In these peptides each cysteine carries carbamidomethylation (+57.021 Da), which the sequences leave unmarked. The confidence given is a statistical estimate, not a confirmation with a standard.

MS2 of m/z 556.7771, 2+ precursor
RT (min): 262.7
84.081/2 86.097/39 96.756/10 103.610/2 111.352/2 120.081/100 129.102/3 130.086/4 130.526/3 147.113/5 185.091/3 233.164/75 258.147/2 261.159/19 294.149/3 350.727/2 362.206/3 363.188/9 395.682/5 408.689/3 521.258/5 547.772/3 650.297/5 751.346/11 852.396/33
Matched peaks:
  147.113 y1
  363.188 y3
  521.258 y5
  650.297 y6
  751.346 y7
  852.396 y8
  261.159 b2
  362.206 b3
  129.102 y1-18
  130.086 y1-17
  258.147 y2-18
  233.164 a2
  547.772 p-18^2
  84.081 imm(K-17)
  86.097 imm(L/I)
  120.081 imm(F)
Proposed peptide: FLTTESASEK (0.99)
Modifications: none | Theoretical neutral mass: 1111.5397 Da | Intensity explained: 91%

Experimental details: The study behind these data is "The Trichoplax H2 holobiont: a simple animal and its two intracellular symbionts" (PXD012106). Organism(s): Trichoplax sp. H2. Experimental condition: material: whole animals. The peptides come from proteins digested with trypsin. MS2 spectra: HCD, acquired on Q Exactive.